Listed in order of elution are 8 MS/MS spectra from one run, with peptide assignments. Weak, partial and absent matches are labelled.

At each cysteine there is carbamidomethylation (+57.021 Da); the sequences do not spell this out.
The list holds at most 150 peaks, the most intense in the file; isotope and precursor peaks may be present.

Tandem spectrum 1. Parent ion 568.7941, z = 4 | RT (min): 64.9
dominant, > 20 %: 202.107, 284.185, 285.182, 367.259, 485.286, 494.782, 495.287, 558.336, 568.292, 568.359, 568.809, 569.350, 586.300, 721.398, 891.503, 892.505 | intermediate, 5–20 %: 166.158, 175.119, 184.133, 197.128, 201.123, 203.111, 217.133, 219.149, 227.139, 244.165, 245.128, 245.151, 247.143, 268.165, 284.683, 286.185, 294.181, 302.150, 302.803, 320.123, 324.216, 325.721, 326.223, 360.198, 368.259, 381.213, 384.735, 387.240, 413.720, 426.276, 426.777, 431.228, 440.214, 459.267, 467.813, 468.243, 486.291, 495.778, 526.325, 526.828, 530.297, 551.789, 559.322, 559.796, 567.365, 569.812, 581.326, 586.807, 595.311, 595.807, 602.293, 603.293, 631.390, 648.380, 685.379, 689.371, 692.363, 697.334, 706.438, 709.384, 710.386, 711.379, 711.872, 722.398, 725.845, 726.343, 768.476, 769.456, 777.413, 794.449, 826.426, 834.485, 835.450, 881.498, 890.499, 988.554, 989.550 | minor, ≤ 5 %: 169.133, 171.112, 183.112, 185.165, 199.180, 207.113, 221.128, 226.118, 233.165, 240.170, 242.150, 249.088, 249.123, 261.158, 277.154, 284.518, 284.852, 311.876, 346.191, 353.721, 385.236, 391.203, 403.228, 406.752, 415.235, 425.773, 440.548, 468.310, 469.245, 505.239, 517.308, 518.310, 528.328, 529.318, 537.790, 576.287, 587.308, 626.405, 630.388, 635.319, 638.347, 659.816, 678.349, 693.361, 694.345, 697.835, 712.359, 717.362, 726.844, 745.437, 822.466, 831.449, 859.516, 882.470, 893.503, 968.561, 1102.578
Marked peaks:
294.181	y(2)
381.213	y(3)
468.243	y(4)
581.326	y(5)
709.384	y(6)
822.466	y(7)
197.128	b(2)
576.287	b(5)
689.371	b(6)
826.426	b(7)
413.720	b(7) 2+
1102.578	b(9)
551.789	b(9) 2+
595.311	b(10) 2+
697.334	b(12) 2+
725.845	b(13) 2+
277.154	y(2)-NH3
692.363	y(6)-NH3
346.191	y(6)-H2O 2+
403.228	y(7)-NH3 2+
586.300	b(10)-H2O 2+
659.816	b(11)-H2O 2+
169.133	a(2)
469.245	y(4) M+1
586.807	b(10)-H2O 2+ M+1
587.308	b(10)-H2O 2+ M+2
595.807	b(10) 2+ M+1
693.361	y(6)-NH3 M+1
697.835	b(12) 2+ M+1
710.386	y(6) M+1
726.343	b(13) 2+ M+1
726.844	b(13) 2+ M+2
Call: (+26.02)-LGHNQLHYLSM(+15.99)GGLQISSFK (70%)
Precursor neutral mass: 2271.147 Da

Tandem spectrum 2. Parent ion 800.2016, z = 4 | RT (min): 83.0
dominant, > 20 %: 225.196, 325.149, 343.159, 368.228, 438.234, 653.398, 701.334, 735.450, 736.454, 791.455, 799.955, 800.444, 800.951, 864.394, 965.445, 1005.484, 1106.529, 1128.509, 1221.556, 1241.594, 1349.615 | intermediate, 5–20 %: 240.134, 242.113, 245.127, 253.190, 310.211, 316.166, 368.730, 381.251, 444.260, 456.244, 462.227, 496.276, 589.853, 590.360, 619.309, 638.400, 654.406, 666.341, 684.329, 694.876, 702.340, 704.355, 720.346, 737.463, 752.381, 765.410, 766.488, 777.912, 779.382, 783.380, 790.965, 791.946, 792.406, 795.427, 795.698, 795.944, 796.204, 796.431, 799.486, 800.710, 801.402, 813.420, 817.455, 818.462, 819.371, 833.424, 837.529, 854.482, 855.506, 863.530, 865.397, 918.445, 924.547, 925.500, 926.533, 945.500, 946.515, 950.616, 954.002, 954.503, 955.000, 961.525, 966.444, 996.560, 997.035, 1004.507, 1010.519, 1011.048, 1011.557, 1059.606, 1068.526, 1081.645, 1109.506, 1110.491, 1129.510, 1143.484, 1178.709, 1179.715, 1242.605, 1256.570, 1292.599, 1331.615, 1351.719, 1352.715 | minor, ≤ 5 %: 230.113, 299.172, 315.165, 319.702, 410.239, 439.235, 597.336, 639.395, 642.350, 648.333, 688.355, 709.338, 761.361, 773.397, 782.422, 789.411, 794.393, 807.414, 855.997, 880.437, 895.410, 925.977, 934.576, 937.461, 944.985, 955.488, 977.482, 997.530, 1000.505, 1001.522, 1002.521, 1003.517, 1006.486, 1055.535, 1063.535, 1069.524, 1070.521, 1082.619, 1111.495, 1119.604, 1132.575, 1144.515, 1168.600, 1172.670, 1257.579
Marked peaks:
638.400	y(6)
319.702	y(6) 2+
735.450	y(7)
368.228	y(7) 2+
863.530	y(8)
934.576	y(9)
1081.645	y(10)
1178.709	y(11)
589.853	y(11) 2+
855.506	y(16) 2+
1068.526	b(10)
1351.719	b(13)
795.427	b(15) 2+
925.500	b(17) 2+
954.002	b(18) 2+
240.134	b(3)-H2O
944.985	b(18)-H2O 2+
945.500	b(18)-NH3 2+
1001.522	b(19)-H2O 2+
795.698	p-H2O 4+
795.944	p-NH3 4+
368.730	y(7) 2+ M+1
590.360	y(11) 2+ M+1
736.454	y(7) M+1
737.463	y(7) M+2
954.503	b(18) 2+ M+1
955.000	b(18) 2+ M+2
1069.524	b(10) M+1
1070.521	b(10) M+2
1179.715	y(11) M+1
1352.715	b(13) M+1
Call: GSLVH(+15.99)VKDTDIAVHTFLGIPFAKPPVGPLR (35%)
Precursor neutral mass: 3196.777 Da

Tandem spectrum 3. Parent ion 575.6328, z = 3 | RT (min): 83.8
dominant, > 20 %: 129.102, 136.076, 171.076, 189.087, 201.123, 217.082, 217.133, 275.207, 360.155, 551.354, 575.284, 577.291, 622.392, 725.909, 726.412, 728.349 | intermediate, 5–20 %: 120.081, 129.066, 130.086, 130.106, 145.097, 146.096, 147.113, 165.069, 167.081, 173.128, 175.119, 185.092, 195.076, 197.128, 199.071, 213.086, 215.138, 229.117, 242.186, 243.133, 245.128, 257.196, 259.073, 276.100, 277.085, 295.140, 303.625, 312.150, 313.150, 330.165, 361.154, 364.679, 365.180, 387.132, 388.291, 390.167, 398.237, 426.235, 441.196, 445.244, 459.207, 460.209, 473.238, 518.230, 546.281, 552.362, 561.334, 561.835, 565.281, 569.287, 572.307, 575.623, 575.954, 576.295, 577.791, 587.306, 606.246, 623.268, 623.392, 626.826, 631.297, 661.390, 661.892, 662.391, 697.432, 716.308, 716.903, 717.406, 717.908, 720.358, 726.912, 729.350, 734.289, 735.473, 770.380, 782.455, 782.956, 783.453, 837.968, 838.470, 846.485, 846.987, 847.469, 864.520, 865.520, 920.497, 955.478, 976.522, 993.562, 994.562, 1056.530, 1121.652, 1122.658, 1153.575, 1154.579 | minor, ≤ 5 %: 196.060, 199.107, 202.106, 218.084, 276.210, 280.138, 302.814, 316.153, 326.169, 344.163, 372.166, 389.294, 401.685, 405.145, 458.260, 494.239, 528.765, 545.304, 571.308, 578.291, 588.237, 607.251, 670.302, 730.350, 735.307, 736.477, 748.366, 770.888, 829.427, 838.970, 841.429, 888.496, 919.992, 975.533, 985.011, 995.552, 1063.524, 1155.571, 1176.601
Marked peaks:
175.119	y(1)
494.239	y(4)
631.297	y(5)
316.153	y(5) 2+
728.349	y(6)
364.679	y(6) 2+
841.429	y(7)
955.478	y(8)
1056.530	y(9)
528.765	y(9) 2+
1153.575	y(10)
577.291	y(10) 2+
626.826	y(11) 2+
245.128	b(2)
360.155	b(3)
473.238	b(4)
572.307	b(5)
146.096	a(1)
217.133	a(2)
445.244	a(4)
295.140	PTN-H2O internal
313.150	PTN internal
426.235	PTNL internal
120.081	imm(F)
365.180	y(6) 2+ M+1
577.791	y(10) 2+ M+1
578.291	y(10) 2+ M+2
729.350	y(6) M+1
730.350	y(6) M+2
1154.579	y(10) M+1
Call: (+26.02)-FADIVPTNLPHMTSR (85%)
Protein's organism: Mus musculus
Precursor neutral mass: 1723.877 Da

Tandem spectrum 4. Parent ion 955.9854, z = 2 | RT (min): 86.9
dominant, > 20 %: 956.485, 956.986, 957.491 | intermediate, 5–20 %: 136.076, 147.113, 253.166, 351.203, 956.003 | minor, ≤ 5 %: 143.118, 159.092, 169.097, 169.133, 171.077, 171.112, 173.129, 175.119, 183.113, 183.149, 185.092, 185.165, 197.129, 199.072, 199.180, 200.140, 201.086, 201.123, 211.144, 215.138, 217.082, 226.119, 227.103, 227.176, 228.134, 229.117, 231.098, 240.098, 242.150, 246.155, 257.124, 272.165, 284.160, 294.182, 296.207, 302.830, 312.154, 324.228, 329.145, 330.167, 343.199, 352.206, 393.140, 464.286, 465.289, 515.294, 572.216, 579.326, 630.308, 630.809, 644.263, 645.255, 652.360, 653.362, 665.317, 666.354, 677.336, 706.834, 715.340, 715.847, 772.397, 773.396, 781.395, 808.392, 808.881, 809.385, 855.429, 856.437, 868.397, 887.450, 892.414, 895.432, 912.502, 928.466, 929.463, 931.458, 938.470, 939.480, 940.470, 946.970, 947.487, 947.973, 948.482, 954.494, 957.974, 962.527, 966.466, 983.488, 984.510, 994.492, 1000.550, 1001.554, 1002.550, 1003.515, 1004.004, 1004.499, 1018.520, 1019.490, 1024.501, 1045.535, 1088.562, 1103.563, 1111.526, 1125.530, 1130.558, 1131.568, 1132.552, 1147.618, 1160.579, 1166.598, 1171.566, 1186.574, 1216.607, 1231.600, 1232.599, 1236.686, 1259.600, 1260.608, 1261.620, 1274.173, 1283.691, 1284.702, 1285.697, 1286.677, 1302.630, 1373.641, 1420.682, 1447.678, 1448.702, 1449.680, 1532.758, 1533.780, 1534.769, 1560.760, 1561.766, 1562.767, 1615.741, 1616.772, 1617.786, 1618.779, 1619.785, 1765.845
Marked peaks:
147.113	y(1)
294.182	y(2)
351.203	y(3)
464.286	y(4)
652.360	y(6)
781.395	y(7)
928.466	y(8)
1615.741	y(14)
808.392	y(14) 2+
296.207	b(2)
579.326	b(5)
855.429	b(7)
983.488	b(8)
1130.558	b(9)
1259.600	b(10)
630.308	b(10) 2+
1447.678	b(12)
1560.760	b(13)
966.466	b(8)-NH3
665.317	b(11)-NH3 2+
715.340	b(12)-H2O 2+
715.847	b(12)-NH3 2+
1231.600	a(10)
1532.758	a(13)
946.970	p-H2O 2+
947.487	p-NH3 2+
352.206	y(3) M+1
653.362	y(6) M+1
856.437	b(7) M+1
929.463	y(8) M+1
1131.568	b(9) M+1
1232.599	a(10) M+1
1260.608	b(10) M+1
1261.620	b(10) M+2
1561.766	b(13) M+1
1562.767	b(13) M+2
Call: (+26.02)-IRPGEFEQFESTIGFK (65%)
Precursor neutral mass: 1909.956 Da

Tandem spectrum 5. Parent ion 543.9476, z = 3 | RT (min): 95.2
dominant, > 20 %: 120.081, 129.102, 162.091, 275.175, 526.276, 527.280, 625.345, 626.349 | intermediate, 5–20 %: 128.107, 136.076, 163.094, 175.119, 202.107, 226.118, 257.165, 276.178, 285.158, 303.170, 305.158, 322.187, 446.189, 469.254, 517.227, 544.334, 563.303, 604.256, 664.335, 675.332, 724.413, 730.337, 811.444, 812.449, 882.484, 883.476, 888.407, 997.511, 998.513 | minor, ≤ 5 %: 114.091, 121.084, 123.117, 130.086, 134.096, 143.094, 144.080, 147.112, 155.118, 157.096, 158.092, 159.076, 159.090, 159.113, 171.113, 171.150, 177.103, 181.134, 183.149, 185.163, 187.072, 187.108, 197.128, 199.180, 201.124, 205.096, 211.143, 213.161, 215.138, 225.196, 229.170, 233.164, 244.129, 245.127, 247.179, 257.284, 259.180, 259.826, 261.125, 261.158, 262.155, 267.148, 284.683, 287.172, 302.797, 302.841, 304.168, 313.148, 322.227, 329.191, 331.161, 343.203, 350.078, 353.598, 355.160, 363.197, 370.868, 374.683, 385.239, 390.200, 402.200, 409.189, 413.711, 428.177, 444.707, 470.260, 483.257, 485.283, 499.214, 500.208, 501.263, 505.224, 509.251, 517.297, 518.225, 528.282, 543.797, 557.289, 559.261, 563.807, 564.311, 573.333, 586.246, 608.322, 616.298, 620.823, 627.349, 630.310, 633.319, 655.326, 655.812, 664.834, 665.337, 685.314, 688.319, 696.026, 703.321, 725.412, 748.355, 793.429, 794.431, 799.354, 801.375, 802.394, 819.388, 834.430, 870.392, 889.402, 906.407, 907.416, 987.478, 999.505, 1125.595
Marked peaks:
175.119	y(1)
322.187	y(2)
469.254	y(3)
526.276	y(4)
625.345	y(5)
724.413	y(6)
811.444	y(7)
882.484	y(8)
997.511	y(9)
1125.595	y(10)
563.303	y(10) 2+
620.823	y(11) 2+
664.335	y(12) 2+
303.170	b(2)
390.200	b(3)
505.224	b(4)
633.319	b(5)
748.355	b(6)
374.683	b(6) 2+
819.388	b(7)
906.407	b(8)
158.092	y(1)-NH3
305.158	y(2)-NH3
509.251	y(4)-NH3
608.322	y(5)-NH3
793.429	y(7)-H2O
655.326	y(12)-H2O 2+
285.158	b(2)-H2O
616.298	b(5)-NH3
730.337	b(6)-H2O
801.375	b(7)-H2O
888.407	b(8)-H2O
444.707	b(8)-H2O 2+
987.478	b(9)-H2O
162.091	a(1)
275.175	a(2)
129.102	VG-CO internal
157.096	VG internal
159.076	AS internal
159.113	SV-CO internal
177.103	GF-CO internal
187.072	DA internal
187.108	SV internal
201.124	IS internal
205.096	GF internal
244.129	DK internal
304.168	VGF internal
313.148	SDK-H2O internal
331.161	SDK internal
402.200	KDAS internal
446.189	SDKD internal
120.081	imm(F)
121.084	imm(F) M+1
163.094	a(1) M+1
276.178	a(2) M+1
470.260	y(3) M+1
527.280	y(4) M+1
528.282	y(4) M+2
563.807	y(10) 2+ M+1
564.311	y(10) 2+ M+2
626.349	y(5) M+1
627.349	y(5) M+2
664.834	y(12) 2+ M+1
665.337	y(12) 2+ M+2
725.412	y(6) M+1
812.449	y(7) M+1
889.402	b(8)-H2O M+1
907.416	b(8) M+1
998.513	y(9) M+1
Call: (+42.01)-FISDKDASVVGFFR (85%)
Protein's organism: Mus musculus
Precursor neutral mass: 1628.821 Da

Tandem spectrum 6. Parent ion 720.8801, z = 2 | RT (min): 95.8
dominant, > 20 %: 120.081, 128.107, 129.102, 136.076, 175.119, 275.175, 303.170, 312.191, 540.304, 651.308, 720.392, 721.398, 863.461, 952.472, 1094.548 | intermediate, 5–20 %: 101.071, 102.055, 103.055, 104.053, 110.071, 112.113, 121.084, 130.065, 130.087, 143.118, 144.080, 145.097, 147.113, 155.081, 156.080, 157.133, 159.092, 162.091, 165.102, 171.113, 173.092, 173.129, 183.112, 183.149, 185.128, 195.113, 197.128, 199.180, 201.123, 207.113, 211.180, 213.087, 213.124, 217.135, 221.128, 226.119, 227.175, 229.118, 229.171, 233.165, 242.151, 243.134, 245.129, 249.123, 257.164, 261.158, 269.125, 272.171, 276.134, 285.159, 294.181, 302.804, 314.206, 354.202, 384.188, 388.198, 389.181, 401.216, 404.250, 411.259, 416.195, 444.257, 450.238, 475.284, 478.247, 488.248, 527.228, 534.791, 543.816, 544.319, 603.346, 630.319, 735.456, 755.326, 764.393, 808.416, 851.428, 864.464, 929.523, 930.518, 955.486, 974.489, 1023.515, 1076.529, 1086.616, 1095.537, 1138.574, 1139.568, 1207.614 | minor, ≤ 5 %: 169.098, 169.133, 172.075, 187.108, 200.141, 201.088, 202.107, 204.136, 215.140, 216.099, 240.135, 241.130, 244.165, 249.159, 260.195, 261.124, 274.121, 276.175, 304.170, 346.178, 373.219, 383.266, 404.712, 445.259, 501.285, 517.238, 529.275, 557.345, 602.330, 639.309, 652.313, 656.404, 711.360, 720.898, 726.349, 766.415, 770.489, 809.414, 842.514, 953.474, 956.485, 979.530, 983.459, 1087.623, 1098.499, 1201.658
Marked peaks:
147.113	y(1)
404.250	y(4)
475.284	y(5)
603.346	y(6)
766.415	y(7)
863.461	y(8)
303.170	b(2)
450.238	b(3)
1207.614	b(10)
129.102	y(1)-H2O
130.087	y(1)-NH3
974.489	y(9)-NH3
285.159	b(2)-H2O
128.107	a(1)
275.175	a(2)
242.151	AGL internal
389.181	QPY internal
517.238	QPYQ internal
630.319	PYQAGL internal
101.071	imm(Q)
120.081	imm(F)
136.076	imm(Y)
121.084	imm(F) M+1
304.170	b(2) M+1
864.464	y(8) M+1
Call: (+42.01)-LFFQPYQAGLSK (80%)
Precursor neutral mass: 1439.746 Da

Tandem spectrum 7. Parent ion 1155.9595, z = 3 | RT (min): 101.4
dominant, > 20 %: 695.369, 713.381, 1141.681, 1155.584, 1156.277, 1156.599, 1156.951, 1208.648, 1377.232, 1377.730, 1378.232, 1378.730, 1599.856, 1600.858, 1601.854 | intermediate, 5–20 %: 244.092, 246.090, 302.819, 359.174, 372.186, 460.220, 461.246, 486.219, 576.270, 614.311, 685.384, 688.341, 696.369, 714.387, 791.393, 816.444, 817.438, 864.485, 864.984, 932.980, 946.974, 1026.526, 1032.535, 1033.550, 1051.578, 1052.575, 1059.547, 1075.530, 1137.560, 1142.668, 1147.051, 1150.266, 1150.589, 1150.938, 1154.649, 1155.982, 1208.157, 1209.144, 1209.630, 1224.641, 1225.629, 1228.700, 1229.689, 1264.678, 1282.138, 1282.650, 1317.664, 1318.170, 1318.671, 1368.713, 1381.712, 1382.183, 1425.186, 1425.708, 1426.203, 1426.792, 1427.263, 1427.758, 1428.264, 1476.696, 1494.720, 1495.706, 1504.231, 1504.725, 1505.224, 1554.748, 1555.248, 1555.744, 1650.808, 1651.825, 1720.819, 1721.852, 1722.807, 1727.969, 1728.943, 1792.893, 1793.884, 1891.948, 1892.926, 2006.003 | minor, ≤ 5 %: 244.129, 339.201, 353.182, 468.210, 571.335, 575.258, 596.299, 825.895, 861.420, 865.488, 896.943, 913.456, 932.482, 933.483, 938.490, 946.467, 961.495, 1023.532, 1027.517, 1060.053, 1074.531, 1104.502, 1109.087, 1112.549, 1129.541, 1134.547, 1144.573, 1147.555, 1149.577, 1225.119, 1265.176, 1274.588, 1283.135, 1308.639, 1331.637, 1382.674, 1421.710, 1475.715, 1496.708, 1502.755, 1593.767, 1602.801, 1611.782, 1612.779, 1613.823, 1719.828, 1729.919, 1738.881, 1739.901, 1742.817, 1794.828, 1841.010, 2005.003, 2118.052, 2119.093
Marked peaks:
1142.668	y(10)
1229.689	y(11)
1599.856	y(14)
1727.969	y(15)
864.485	y(15) 2+
1841.010	y(16)
1208.157	y(21) 2+
1264.678	y(22) 2+
1377.232	y(24) 2+
1426.792	y(25) 2+
486.219	b(4)
614.311	b(5)
713.381	b(6)
938.490	b(8)
1051.578	b(9)
1368.713	y(24)-NH3 2+
353.182	b(3)-H2O
468.210	b(4)-H2O
596.299	b(5)-H2O
695.369	b(6)-H2O
461.246	b(8)-NH3 2+
1033.550	b(9)-H2O
1308.639	b(23)-NH3 2+
685.384	a(6)
1150.266	p-NH3 3+
244.092	QD internal
244.129	DK internal
339.201	PQL internal
372.186	QDK internal
575.258	PGFSW internal
688.341	PGFSWI internal
696.369	b(6)-H2O M+1
714.387	b(6) M+1
864.984	y(15) 2+ M+1
865.488	y(15) 2+ M+2
1052.575	b(9) M+1
1265.176	y(22) 2+ M+1
1377.730	y(24) 2+ M+1
1378.232	y(24) 2+ M+2
1378.730	y(24) 2+ M+3
1600.858	y(14) M+1
1601.854	y(14) M+2
Call: ELQDKVPQLPGFSWIKPCLSPPN(+0.98)IVYIGLR (45%)
Precursor neutral mass: 3464.857 Da

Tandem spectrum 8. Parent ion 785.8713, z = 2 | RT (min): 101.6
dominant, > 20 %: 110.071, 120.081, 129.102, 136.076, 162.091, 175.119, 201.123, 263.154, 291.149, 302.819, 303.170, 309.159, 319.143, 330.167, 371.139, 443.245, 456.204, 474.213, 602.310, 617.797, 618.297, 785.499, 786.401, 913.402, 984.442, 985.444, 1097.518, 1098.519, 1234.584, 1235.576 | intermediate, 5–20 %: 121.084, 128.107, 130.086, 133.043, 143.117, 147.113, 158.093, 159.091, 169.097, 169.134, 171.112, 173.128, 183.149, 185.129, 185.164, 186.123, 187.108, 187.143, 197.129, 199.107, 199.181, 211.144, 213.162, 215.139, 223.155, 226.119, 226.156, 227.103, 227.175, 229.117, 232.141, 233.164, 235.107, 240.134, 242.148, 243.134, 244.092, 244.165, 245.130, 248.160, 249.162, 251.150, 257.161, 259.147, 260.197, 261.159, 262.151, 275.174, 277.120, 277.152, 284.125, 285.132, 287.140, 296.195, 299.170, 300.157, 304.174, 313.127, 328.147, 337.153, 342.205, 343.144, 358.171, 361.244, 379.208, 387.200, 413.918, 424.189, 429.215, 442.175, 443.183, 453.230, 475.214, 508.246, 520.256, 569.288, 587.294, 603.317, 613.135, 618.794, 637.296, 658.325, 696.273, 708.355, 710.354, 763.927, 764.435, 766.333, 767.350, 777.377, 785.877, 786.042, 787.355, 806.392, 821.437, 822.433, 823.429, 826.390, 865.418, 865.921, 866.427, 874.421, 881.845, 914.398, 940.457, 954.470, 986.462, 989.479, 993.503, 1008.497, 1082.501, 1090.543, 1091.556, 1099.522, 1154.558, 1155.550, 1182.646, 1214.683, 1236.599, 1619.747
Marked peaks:
175.119	y(1)
232.141	y(2)
379.208	y(3)
508.246	y(4)
637.296	y(5)
766.333	y(6)
913.402	y(7)
984.442	y(8)
1097.518	y(9)
1234.584	y(10)
617.797	y(10) 2+
337.153	b(2)
474.213	b(3)
587.294	b(4)
658.325	b(5)
158.093	y(1)-NH3
319.143	b(2)-H2O
456.204	b(3)-H2O
569.288	b(4)-H2O
162.091	a(1)
309.159	a(2)
110.071	imm(H)
120.081	imm(F)
121.084	imm(F) M+1
475.214	b(3) M+1
618.297	y(10) 2+ M+1
618.794	y(10) 2+ M+2
914.398	y(7) M+1
985.444	y(8) M+1
1098.519	y(9) M+1
1099.522	y(9) M+2
Call: (+42.01)-FFHLAFEEEFGR (65%)
Precursor neutral mass: 1569.728 Da

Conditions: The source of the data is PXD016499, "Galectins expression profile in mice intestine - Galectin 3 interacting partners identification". The biological source of the sample is Mus musculus. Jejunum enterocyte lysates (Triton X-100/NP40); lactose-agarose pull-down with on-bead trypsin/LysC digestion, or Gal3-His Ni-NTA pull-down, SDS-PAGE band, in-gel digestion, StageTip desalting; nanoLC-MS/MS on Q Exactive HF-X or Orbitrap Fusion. Sample conditions: strain: C57BL/6; material: jejunum enterocytes. Proteolytic enzyme: trypsin. Fragmentation was done with HCD.